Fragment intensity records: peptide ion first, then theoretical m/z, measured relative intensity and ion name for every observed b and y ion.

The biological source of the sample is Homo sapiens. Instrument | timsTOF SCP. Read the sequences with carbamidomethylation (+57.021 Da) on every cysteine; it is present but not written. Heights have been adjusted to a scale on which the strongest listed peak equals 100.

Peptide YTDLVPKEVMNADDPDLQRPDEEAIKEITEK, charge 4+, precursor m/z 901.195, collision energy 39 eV
265.118 , 48 b2
377.203 , 51 y3
380.145 , 47 b3
466.277 , 35 y8(2+)
473.748 , 82 b8(2+)
490.287 , 17 y4
493.229 , 8 b4
523.282 , 69 b9(2+)
530.798 , 100 y9(2+)
592.298 , 41 b5
595.319 , 32 y10(2+)
619.330 , 36 y5
645.824 , 60 b11(2+)
681.342 , 28 b12(2+)
738.856 , 55 b13(2+)
747.425 , 31 y6
796.369 , 28 b14(2+)
844.895 , 50 b15(2+)
957.494 , 89 y16(2+)
1006.021 , 65 y17(2+)
1149.557 , 57 b20(2+)
1156.566 , 71 y20(2+)

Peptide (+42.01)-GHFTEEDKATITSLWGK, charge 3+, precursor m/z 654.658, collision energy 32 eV
204.134 , 41 y2
237.098 , 73 b2
346.192 , 25 y6(2+)
384.167 , 40 b3
390.214 , 61 y3
485.214 , 100 b4
493.714 , 49 b8(2+)
503.298 , 34 y4
529.233 , 55 b9(2+)
579.757 , 44 b10(2+)
590.330 , 37 y5
610.338 , 93 y11(2+)
614.257 , 17 b5
636.299 , 44 b11(2+)
691.377 , 70 y6
743.299 , 68 b6
786.881 , 56 b14(2+)
789.904 , 63 y14(2+)
804.461 , 38 y7
858.326 , 23 b7
863.438 , 48 y15(2+)
905.509 , 93 y8
976.546 , 35 y9
1219.668 , 19 y11

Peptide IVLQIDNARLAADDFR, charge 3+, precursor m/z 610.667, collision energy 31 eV
322.187 , 100 y2
437.214 , 11 y3
454.302 , 15 b4
574.794 , 20 y10(2+)
623.278 , 23 y5
632.307 , 46 y11(2+)
688.849 , 27 y12(2+)
694.315 , 24 y6
752.879 , 33 y13(2+)
807.400 , 24 y7
809.421 , 27 y14(2+)
858.955 , 12 y15(2+)

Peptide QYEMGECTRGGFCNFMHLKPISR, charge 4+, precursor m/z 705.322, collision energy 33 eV
292.129 , 20 b2
357.237 , 40 y6(2+)
421.172 , 32 b3
425.767 , 55 y7(2+)
472.288 , 70 y4
491.287 , 30 y8(2+)
552.212 , 17 b4
564.821 , 29 y9(2+)
600.383 , 78 y5
621.842 , 33 y10(2+)
701.858 , 28 y11(2+)
713.467 , 100 y6
775.392 , 45 y12(2+)
803.903 , 36 y13(2+)
832.413 , 30 y14(2+)
845.824 , 7 b14(2+)
850.526 , 11 y7
919.358 , 29 b15(2+)
981.566 , 11 y8
1041.003 , 29 y17(2+)

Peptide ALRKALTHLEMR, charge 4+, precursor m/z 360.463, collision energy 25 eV
306.159 , 31 y2
341.230 , 12 b3
343.176 , 83 y5(2+)
393.700 , 17 y6(2+)
435.202 , 75 y3
450.242 , 100 y7(2+)
469.325 , 40 b4
540.362 , 28 b5
548.286 , 92 y4
685.345 , 29 y5
786.393 , 29 y6
891.552 , 6 b8

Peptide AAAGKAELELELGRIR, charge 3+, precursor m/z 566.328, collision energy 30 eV
251.166 , 100 y4(2+)
288.203 , 36 y2
307.708 , 37 y5(2+)
399.235 , 37 b5
428.772 , 46 y7(2+)
493.293 , 15 y8(2+)
549.835 , 67 y9(2+)
599.315 , 56 b7
614.356 , 43 y10(2+)
614.410 , 22 y5
649.875 , 64 y11(2+)
705.391 , 54 b14(2+)
713.922 , 42 y12(2+)
742.433 , 52 y13(2+)
743.452 , 46 y6
777.952 , 46 y14(2+)
813.470 , 55 y15(2+)
985.579 , 7 y8
1098.663 , 29 y9

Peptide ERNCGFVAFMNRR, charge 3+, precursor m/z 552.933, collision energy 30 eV
286.151 , 57 b2
309.127 , 44 b5(2+)
362.190 , 67 y5(2+)
382.661 , 70 b6(2+)
397.708 , 79 y6(2+)
400.194 , 50 b3
447.242 , 68 y7(2+)
549.287 , 62 y9(2+)
560.225 , 65 b4
576.303 , 41 y4
617.246 , 53 b5
629.303 , 64 y10(2+)
686.324 , 72 y11(2+)
723.372 , 70 y5
741.840 , 69 b12(2+)
764.314 , 100 b6
764.375 , 19 y12(2+)
794.409 , 81 y6
863.383 , 88 b7
934.420 , 21 b8

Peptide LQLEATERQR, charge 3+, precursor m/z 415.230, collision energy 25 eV
303.178 , 49 y2
380.707 , 80 y6(2+)
445.228 , 27 y7(2+)
459.279 , 68 y3
501.770 , 100 y8(2+)
565.799 , 82 y9(2+)
588.321 , 69 y4
689.369 , 70 y5
760.406 , 22 y6
889.449 , 53 y7

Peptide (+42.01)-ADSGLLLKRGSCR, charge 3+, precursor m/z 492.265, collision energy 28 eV
229.082 , 42 b2
382.203 , 24 y6(2+)
438.745 , 65 y7(2+)
479.203 , 13 y4
495.287 , 53 y8(2+)
580.340 , 57 y10(2+)
623.856 , 100 y11(2+)
635.304 , 31 y5
681.370 , 59 y12(2+)

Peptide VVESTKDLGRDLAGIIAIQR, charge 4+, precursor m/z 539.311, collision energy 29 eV
244.153 , 25 y4(2+)
303.178 , 18 y2
328.187 , 24 b3
380.198 , 29 b7(2+)
416.262 , 34 y3
487.299 , 100 y4
600.383 , 18 y5
600.815 , 20 b11(2+)
657.357 , 14 b12(2+)
698.425 , 19 y13(2+)
721.386 , 31 b14(2+)
777.928 , 18 b15(2+)
1441.765 , 4 b14

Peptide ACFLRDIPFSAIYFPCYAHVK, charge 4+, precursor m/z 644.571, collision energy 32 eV
379.143 , 71 b3
383.240 , 50 y3
437.716 , 52 y7(2+)
454.277 , 61 y4
560.784 , 100 b9(2+)
604.300 , 64 b10(2+)
617.341 , 68 y5
639.819 , 56 b11(2+)
648.329 , 43 b5
649.324 , 59 y10(2+)
696.361 , 79 b12(2+)
763.356 , 31 b6
777.371 , 49 y6
874.424 , 50 y7
876.440 , 60 b7
1278.630 , 59 b11

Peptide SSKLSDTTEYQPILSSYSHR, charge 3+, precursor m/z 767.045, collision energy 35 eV
303.166 , 25 b3
312.178 , 25 y2
368.672 , 38 y6(2+)
399.210 , 59 y3
416.250 , 63 b4
425.214 , 49 y7(2+)
475.227 , 100 b9(2+)
503.282 , 38 b5
530.283 , 48 y9(2+)
556.759 , 84 b10(2+)
562.273 , 27 y4
594.312 , 51 y10(2+)
618.309 , 44 b6
620.788 , 53 b11(2+)
649.305 , 35 y5
669.315 , 44 b12(2+)
675.844 , 48 y11(2+)
719.357 , 36 b7
725.857 , 23 b13(2+)
736.337 , 61 y6
740.365 , 38 y12(2+)
782.399 , 31 b14(2+)
820.405 , 6 b8
841.413 , 38 y14(2+)
849.421 , 36 y7
942.442 , 23 y16(2+)
949.447 , 31 b9
962.505 , 17 y8
998.984 , 25 y17(2+)
1059.558 , 26 y9
1112.511 , 24 b10
1240.569 , 14 b11

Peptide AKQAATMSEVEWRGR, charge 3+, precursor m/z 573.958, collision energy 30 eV
328.198 , 28 b3
399.235 , 13 b4
466.241 , 16 y7(2+)
509.255 , 24 b10(2+)
509.757 , 21 y8(2+)
574.321 , 16 y4
575.277 , 24 y9(2+)
625.801 , 16 y10(2+)
661.320 , 41 y11(2+)
696.838 , 100 y12(2+)
760.867 , 31 y13(2+)
789.392 , 7 b8
1018.506 , 14 y8

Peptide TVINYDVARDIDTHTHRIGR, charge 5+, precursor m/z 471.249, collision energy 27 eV
251.166 , 44 y4(2+)
370.220 , 70 y6(2+)
438.749 , 45 y7(2+)
489.273 , 73 y8(2+)
603.329 , 100 y10(2+)
638.385 , 52 y5
876.446 , 47 b8